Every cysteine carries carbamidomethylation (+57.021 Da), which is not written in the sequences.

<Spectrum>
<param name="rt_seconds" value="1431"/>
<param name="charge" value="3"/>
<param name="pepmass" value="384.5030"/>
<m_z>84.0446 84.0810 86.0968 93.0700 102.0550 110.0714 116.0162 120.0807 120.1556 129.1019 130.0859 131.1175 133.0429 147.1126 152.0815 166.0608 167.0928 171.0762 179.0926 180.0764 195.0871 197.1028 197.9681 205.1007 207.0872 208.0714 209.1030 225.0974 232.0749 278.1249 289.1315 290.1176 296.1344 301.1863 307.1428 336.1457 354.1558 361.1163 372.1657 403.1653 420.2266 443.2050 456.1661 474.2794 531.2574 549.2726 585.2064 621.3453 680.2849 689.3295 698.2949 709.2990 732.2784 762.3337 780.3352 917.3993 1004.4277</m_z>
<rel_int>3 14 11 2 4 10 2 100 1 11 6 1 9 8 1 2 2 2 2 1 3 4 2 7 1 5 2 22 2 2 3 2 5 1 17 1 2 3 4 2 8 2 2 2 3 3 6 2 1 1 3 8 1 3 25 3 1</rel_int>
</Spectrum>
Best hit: FSHACELCK [0.99]
Mods: only the fixed ones | Chemical formula: C48H74N14O15S2 | Calculated monoisotopic mass: 1150.4900 Da | Matched intensity: 86% | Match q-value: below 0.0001 | Source protein: Putative four and A half lim domains (A0A3Q0KNU4) | Position in protein: 44-52 | Precursor neutral mass: 1150.487 Da
Assignments:
| m/z | ion |
|---|---|
| 147.11 | y(1) |
| 307.14 | y(2) |
| 420.23 | y(3) |
| 549.27 | y(4) |
| 709.30 | y(5) |
| 780.34 | y(6) |
| 917.40 | y(7) |
| 1004.43 | y(8) |
| 372.17 | b(3) |
| 443.21 | b(4) |
| 732.28 | b(6) |
| 129.10 | y(1)-H2O |
| 130.09 | y(1)-NH3 |
| 289.13 | y(2)-H2O |
| 290.12 | y(2)-NH3 |
| 531.26 | y(4)-H2O |
| 762.33 | y(6)-H2O |
| 354.16 | b(3)-H2O |
| 197.10 | internal SH-CO |
| 207.09 | internal SH-H2O |
| 209.10 | internal HA |
| 225.10 | internal SH |
| 232.07 | internal AC |
| 278.12 | internal SHA-H2O |
| 296.13 | internal SHA |
| 361.12 | internal ACE |
| 403.17 | internal CEL |
| 456.17 | internal SHAC |
| 84.04 | imm. E-H2O |
| 84.08 | imm. K-NH3 |
| 86.10 | imm. L/I |
| 102.06 | imm. E |
| 110.07 | imm. H |
| 120.08 | imm. F |
| 133.04 | imm. C(cam) |

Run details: The sample originates from Schistosoma mansoni. The sample: material: esophageal fragment of adult worm; time: adult, 45 days after mouse infection. Proteins were digested with trypsin. Measured on Q Exactive HF.